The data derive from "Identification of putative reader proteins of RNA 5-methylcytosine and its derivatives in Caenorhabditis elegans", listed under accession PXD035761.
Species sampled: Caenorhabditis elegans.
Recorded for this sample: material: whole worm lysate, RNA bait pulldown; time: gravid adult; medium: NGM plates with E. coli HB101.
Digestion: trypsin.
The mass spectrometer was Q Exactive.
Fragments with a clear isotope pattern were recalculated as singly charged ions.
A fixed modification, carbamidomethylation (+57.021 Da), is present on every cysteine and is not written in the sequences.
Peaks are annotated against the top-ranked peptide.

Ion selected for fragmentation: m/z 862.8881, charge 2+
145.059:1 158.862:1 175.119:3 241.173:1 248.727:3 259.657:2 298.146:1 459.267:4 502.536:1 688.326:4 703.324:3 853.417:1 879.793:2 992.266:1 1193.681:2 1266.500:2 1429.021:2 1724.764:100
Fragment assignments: 175.12 y_1, 459.27 y_4, 703.32 y_6, 688.33 y_11++, 1266.50 b_10, 1724.76 parent
Peptide matches: {"SFDCQLRDEDNAVR": 0.90}
Calculated mass: 1723.7584 Da | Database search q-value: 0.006 | Source protein: WD repeat-containing protein 89 (CELE_T18D3.1, Q22540) | Residues whose order the peaks leave open: S1-D3, C4-D8, E9-D10, N11-V13